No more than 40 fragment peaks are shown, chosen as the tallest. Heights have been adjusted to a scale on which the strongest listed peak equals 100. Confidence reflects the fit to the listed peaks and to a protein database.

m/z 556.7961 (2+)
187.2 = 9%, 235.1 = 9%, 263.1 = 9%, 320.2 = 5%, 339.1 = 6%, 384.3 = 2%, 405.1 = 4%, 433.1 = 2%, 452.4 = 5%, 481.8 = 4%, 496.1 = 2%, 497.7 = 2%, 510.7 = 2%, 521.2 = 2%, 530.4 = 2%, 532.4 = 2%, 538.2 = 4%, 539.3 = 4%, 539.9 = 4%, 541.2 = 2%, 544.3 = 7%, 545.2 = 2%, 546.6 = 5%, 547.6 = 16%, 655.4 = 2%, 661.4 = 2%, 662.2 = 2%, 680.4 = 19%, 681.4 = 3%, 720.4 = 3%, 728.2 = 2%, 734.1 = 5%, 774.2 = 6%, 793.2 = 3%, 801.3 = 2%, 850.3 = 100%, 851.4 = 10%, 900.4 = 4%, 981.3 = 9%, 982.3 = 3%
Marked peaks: 339.1 -> y3 | 452.4 -> y4 | 680.4 -> y6 | 850.3 -> y8 | 981.3 -> y9 | 263.1 -> b2 | 320.2 -> b3 | 433.1 -> b4 | 774.2 -> b7 | 544.3 -> b5-H2O | 235.1 -> a2 | 405.1 -> a4 | 547.6 -> prec-H2O++ | 545.2 -> b5-H2O 13C | 681.4 -> y6 13C | 851.4 -> y8 13C | 982.3 -> y9 13C
Possible identities:
- MMGLEVLGEK(+6) (confident, 99%)
Calculated mass: 1111.5713 Da | Intensity explained: 75% | Cleavages seen: 6 of 9 | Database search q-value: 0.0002

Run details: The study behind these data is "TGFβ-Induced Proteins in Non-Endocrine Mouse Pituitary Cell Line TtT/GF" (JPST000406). The sample analysed here came from Mus musculus. The sample: strain: TtT/GF; material: cultured cells; silac mix: vehicle (light) and SB431542 TGFβ receptor I inhibitor (heavy); fraction: fraction 4. enzyme=trypsin. The spectra were recorded on LTQ Orbitrap. Fragment m/z values are accurate only to about 0.5.